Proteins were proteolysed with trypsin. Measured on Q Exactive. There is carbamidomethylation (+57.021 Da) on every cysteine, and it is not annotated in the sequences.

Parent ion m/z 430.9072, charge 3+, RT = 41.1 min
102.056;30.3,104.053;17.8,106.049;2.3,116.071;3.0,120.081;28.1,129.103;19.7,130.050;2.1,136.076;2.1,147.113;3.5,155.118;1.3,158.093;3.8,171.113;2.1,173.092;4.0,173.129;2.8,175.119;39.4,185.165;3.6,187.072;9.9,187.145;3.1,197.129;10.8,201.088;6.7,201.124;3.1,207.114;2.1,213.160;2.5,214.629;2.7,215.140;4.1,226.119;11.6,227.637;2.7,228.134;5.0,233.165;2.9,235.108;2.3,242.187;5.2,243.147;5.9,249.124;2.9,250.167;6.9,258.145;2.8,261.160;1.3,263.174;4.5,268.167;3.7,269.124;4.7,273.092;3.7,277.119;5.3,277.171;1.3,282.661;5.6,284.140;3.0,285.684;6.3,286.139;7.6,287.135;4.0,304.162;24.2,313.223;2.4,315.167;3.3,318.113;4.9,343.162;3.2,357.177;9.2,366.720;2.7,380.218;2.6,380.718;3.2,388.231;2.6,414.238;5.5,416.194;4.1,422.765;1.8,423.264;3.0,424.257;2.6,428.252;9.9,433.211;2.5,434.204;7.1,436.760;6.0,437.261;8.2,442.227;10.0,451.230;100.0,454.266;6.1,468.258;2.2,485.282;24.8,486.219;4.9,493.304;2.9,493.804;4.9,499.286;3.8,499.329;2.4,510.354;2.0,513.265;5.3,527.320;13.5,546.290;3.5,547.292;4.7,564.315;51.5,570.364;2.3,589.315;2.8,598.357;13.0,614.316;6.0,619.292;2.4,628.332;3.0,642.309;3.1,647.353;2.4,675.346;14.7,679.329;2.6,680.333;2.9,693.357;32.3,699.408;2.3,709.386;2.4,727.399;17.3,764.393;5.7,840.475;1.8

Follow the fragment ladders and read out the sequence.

Neutral precursor mass: 1289.700 Da, from m/z 430.9072 at charge 3+.

y ladder, starting at 19.018 for water plus a proton, read from the C-terminus:
y1 175.119: +156.101 = R
y2 304.162: +129.043 = E
y3 451.230: +147.068 = F
y4 564.315: +113.085 = L/I
y5 693.357: +129.042 = E
y6 764.393: +71.036 = A
From: last y ion; to: whole peptide (MH+); difference: 526.31 = a gap that this step does not resolve

b series, read from the N-terminus, beginning at a proton (1.007):
b2 242.187: +241.180 = perhaps K + L/I (order unknown)
b3 313.223: +71.036 = A
b4 428.252: +115.029 = D
b5 527.320: +99.068 = V
b6 598.357: +71.037 = A
b7 727.399: +129.042 = E

Result: [gap 241.180]ADVAELFER, incomplete where a mass is shown. Read L as L or I.

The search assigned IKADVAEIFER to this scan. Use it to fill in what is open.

IK weighs 241.179, for the gap of 241.180.
Peptide mass: 1289.698 Da (calculated).

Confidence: very strong
Labelled peaks:
- 102.056: E immonium
- 120.081: F immonium
- 158.093: y1-NH3
- 171.113: internal VA
- 173.092: internal AE-CO
- 175.119: y1
- 187.072: internal AD
- 201.088: internal AE
- 214.629: b4(2+)
- 226.119: y3(2+)
- 233.165: internal IF-CO
- 242.187: b2
- 249.124: internal FE-CO
- 261.160: internal IF
- 277.119: internal FE
- 282.661: y4(2+)
- 286.139: internal ADV
- 287.135: y2-NH3
- 304.162: y2
- 313.223: b3
- 315.167: internal KAD
- 357.177: internal ADVA
- 414.238: internal KADV
- 428.252: b4
- 434.204: y3-NH3
- 451.230: y3
- 499.329: a5
- 527.320: b5
- 547.292: y4-NH3
- 564.315: y4
- 570.364: a6
- 589.315: y10(2+)
- 598.357: b6
- 675.346: y5-H2O
- 693.357: y5
- 699.408: a7
- 709.386: b7-H2O
- 727.399: b7
- 764.393: y6